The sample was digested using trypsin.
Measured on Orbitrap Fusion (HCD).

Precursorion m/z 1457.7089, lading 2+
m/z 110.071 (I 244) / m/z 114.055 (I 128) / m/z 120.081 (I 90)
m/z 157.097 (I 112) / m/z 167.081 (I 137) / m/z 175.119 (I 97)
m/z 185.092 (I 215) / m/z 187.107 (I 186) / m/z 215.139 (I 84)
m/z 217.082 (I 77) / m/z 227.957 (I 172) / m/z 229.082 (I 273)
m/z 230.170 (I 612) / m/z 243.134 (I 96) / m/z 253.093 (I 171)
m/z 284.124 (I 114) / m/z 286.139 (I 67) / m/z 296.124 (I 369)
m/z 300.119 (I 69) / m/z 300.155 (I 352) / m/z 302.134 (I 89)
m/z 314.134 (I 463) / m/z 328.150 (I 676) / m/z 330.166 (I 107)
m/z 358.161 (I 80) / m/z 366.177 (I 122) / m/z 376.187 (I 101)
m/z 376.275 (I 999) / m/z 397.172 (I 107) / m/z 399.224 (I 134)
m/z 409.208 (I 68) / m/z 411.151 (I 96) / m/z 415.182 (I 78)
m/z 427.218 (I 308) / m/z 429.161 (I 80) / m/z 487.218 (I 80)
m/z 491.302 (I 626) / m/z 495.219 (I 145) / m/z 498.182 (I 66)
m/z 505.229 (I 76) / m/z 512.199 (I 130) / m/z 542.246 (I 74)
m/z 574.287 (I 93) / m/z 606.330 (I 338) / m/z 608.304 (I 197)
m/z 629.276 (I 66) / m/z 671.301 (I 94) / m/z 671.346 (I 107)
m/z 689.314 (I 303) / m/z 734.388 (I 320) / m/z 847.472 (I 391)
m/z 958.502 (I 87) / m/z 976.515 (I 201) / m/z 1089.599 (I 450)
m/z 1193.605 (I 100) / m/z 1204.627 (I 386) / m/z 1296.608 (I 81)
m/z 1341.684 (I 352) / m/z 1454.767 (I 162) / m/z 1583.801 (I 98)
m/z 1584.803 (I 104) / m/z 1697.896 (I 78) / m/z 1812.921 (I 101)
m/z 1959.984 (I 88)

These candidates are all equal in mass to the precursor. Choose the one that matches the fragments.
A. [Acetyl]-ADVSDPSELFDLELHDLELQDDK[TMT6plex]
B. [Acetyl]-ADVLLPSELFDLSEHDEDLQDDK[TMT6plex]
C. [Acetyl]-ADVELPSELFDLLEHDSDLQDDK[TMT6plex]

A, namely [Acetyl]-ADVSDPSELFDLELHDLELQDDK[TMT6plex].

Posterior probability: 0.99
Annotated peaks:
m/z 376.28: y1
m/z 328.15: b3
m/z 491.30: y2
m/z 230.17: cleaved tag
m/z 314.13: PSE internal
m/z 1089.60: y7
m/z 847.47: y5
m/z 1204.63: y8
m/z 296.12: PSE-H2O internal
m/z 1341.68: y9
m/z 300.16: a3
m/z 606.33: y3
m/z 734.39: y4
m/z 427.22: PSEL internal
m/z 689.31: PSELFD internal
m/z 229.08: b2
m/z 110.07: H immonium
m/z 185.09: PS internal
m/z 976.52: y6
m/z 187.11: VS internal
m/z 253.09: HD internal
m/z 1454.77: y10
m/z 495.22: ELHD internal
m/z 167.08: PS-H2O internal
m/z 512.20: b5-H2O
m/z 114.06: b1
m/z 366.18: LHD internal
m/z 284.12: DVS-H2O internal
m/z 157.10: PS-CO internal
m/z 330.17: SEL internal
m/z 397.17: b4-H2O
m/z 1584.80: y11 M+1
m/z 376.19: LFD internal
m/z 1583.80: y11
m/z 243.13: EL internal
m/z 574.29: PSELF internal
m/z 120.08: F immonium
m/z 302.13: DVS internal
m/z 958.50: y6-H2O
m/z 215.14: EL-CO internal
m/z 358.16: DLE internal
m/z 429.16: DPSE internal
m/z 415.18: b4
m/z 217.08: SE internal
m/z 505.23: ELFD internal
m/z 300.12: SDP internal